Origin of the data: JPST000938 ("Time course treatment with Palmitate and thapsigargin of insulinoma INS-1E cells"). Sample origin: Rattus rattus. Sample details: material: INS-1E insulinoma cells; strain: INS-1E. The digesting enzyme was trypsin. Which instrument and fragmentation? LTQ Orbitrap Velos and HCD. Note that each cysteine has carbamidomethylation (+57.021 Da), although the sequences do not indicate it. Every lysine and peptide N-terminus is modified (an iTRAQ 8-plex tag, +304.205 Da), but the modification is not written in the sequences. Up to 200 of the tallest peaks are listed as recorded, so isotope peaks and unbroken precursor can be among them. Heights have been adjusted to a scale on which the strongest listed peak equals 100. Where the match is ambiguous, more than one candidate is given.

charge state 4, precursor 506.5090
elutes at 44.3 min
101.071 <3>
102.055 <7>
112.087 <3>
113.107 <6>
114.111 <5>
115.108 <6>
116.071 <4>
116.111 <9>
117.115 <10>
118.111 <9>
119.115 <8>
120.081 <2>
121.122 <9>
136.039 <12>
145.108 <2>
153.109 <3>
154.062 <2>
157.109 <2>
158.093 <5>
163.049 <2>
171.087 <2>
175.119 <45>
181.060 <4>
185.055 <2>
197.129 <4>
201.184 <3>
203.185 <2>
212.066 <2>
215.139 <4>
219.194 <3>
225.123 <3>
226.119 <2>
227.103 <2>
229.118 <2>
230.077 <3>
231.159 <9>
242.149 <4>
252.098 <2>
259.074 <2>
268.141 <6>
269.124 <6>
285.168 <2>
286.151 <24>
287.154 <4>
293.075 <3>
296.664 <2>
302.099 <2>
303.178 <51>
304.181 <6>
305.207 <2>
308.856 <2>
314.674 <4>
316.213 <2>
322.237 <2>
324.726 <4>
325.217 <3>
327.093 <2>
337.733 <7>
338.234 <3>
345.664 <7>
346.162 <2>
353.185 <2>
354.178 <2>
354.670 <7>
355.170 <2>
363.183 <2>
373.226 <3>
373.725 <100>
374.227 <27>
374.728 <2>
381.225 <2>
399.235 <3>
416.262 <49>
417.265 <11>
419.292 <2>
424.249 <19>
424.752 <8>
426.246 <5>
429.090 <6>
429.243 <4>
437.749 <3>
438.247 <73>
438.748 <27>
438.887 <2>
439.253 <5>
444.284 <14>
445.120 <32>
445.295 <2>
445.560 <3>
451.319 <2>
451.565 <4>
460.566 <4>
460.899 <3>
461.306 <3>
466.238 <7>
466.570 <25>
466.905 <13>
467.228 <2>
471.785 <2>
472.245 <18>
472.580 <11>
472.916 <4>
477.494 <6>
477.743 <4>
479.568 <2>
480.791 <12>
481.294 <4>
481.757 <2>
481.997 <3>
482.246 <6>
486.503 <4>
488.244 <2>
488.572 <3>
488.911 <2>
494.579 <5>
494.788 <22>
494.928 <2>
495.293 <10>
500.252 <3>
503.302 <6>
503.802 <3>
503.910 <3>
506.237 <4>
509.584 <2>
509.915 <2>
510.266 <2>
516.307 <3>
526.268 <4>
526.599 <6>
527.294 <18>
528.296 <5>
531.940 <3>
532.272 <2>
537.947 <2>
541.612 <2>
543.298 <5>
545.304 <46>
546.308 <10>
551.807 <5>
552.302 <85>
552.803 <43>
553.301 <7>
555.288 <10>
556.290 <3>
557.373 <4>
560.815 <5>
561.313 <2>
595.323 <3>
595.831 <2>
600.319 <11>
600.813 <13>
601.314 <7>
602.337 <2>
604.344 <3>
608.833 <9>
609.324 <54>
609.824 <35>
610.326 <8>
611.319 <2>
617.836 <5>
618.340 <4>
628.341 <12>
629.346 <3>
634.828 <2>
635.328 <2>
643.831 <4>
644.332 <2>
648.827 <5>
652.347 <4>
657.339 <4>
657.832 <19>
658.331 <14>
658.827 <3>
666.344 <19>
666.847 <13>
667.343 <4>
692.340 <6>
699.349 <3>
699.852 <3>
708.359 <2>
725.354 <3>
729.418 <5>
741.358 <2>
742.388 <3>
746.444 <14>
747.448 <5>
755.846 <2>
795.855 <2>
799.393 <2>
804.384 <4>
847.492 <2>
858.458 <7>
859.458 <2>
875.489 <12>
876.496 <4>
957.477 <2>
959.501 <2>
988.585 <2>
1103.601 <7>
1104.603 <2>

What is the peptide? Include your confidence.
RIGDELDNNM[+15.9949]ELQR
Assignment confidence: 99%
Not ruled out: -

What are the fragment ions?
101.07 (immonium Q); 102.06 (immonium E); 112.09 (immonium R-NH3); 113.11 (reporter); 114.11 (reporter); 115.11 (reporter); 116.11 (reporter); 117.12 (reporter); 118.11 (reporter); 119.12 (reporter); 121.12 (reporter); 157.11 (y(1)-H2O); 158.09 (y(1)-NH3); 175.12 (y(1)); 229.12 (int LD); 230.08 (int DN); 231.16 (b(1)(2+)); 242.15 (int LQ); 285.17 (y(2)-H2O); 286.15 (y(2)-NH3); 287.15 (y(2)-NH3 M+1); 302.10 (int GDE); 303.18 (y(2)); 304.18 (y(2) M+1); 305.21 (intact tag); 316.21 (b(3)(2+)); 373.73 (b(4)(2+)); 374.23 (b(4)(2+) M+1); 374.73 (b(4)(2+) M+2); 399.24 (y(3)-NH3); 416.26 (y(3)); 417.27 (y(3) M+1); 429.24 (b(5)-H2O(2+)); 438.25 (b(5)(2+)); 438.75 (b(5)(2+) M+1); 439.25 (b(5)(2+) M+2); 494.79 (b(6)(2+)); 495.29 (b(6)(2+) M+1); 527.29 (y(4)-H2O); 528.30 (y(4)-H2O M+1); 543.30 (b(7)-H2O(2+)); 545.30 (y(4)); 546.31 (y(4) M+1); 552.30 (b(7)(2+)); 552.80 (b(7)(2+) M+1); 553.30 (b(7)(2+) M+2); 557.37 (b(2)-NH3); 600.32 (b(8)-H2O(2+)); 600.81 (b(8)-NH3(2+)); 601.31 (b(8)-NH3(2+) M+1); 609.32 (b(8)(2+)); 609.82 (b(8)(2+) M+1); 610.33 (b(8)(2+) M+2); 628.34 (y(5)-CH4SO); 629.35 (y(5)-CH4SO M+1); 657.34 (b(9)-H2O(2+)); 657.83 (b(9)-NH3(2+)); 658.33 (b(9)-NH3(2+) M+1); 658.83 (b(9)-NH3(2+) M+2); 666.34 (b(9)(2+)); 666.85 (b(9)(2+) M+1); 667.34 (b(9)(2+) M+2); 692.34 (y(5)); 729.42 (b(4)-NH3); 742.39 (y(6)-CH4SO); 746.44 (b(4)); 747.45 (b(4) M+1); 804.38 (b(11)(2+)); 847.49 (a(5)); 858.46 (b(5)-NH3); 859.46 (b(5)-NH3 M+1); 875.49 (b(5)); 876.50 (b(5) M+1); 1103.60 (b(7)); 1104.60 (b(7) M+1)

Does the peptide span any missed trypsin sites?
After R1; 1 in total.

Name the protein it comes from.
Apoptosis regulator BAX (rCG_54570, A6JB36, Rattus norvegicus), residues 65 to 78 (not unique: other genes encoding it, 1).

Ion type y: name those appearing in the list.
y1, y2, y3, y4 and y5.

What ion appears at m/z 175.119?
Assignment for m/z 175.119: y(1), i.e. the last residue (R), charge 1+.